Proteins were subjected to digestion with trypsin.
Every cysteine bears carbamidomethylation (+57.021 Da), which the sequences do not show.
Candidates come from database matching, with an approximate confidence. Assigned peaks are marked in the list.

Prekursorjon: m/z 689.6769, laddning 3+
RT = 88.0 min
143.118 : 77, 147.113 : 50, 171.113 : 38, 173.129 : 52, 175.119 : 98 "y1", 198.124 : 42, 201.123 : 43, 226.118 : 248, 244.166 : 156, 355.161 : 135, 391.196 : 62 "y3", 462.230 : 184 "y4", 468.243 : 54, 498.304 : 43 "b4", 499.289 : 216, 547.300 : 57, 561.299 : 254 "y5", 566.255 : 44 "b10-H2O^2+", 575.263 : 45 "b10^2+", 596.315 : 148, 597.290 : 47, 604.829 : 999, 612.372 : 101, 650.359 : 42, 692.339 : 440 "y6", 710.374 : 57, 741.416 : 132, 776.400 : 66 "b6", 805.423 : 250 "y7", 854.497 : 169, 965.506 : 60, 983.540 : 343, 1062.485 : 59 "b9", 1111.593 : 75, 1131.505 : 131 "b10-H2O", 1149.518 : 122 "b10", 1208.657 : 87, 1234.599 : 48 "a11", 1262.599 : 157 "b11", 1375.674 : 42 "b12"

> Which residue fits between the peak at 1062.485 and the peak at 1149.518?
Peak-to-peak difference 87.033; matches serine (S), residue mass 87.032.

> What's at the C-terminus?
R (arginine).

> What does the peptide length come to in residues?
18 residues long.

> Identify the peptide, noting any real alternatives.
VREIYDNGDSLIMVATDR
Assignment confidence: 0.99
Probable second peptide in the scan: GLPQELELPSAPK, 2+, precursor 689.88. Ions: y1 = 147.113; b2 = 171.113; y2 = 244.166; y5 = 499.289; y6 = 612.372; y7 = 741.416; y8 = 854.497; y9 = 983.540; y10 = 1111.593; y11 = 1208.657